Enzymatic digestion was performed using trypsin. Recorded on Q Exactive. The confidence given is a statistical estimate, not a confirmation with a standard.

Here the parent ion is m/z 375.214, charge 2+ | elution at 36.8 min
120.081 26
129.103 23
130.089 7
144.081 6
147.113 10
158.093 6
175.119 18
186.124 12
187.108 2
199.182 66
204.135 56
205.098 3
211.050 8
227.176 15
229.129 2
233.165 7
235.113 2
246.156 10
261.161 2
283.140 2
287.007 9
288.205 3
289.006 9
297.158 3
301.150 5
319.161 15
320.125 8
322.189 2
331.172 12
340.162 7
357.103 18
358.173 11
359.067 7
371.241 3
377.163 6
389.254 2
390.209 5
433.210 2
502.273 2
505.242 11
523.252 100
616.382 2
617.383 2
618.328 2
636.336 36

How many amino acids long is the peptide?
Residue count: 7.

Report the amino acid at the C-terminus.
K (lysine).

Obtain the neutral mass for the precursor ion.
It comes to 748.413 Da, via (m/z − 1.00728) × 2.

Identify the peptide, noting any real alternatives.
* ILFGDGK	99%

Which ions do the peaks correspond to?
y1 +K = 147.11 | y2 +G = 204.14 | y3 +D = 319.16 | y5 +FG = 523.25 | y6 +L = 636.34 | b2 +IL = 227.18 | y1-H2O = 129.10 | y2-H2O = 186.12 | y2-NH3 = 187.11 | y3-H2O = 301.15 | y4-H2O = 358.17 | y5-H2O = 505.24 | y6-H2O = 618.33 | a2 = 199.18 | FG internal = 205.10 | LF-CO internal = 233.17 | LF internal = 261.16 | FGD internal = 320.13 | LFGD internal = 433.21 | imm F = 120.08

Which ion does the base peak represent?
m/z 523.252 is identified as y5, representing the last 5 residues (FGDGK), charge 1+.

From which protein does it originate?
HlyD family secretion protein (BruAb1_0317, Q57F67), residues 247 to 253.

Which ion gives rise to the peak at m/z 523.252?
The peak at m/z 523.252 belongs to y5, i.e. the last 5 residues (FGDGK), charge 1+.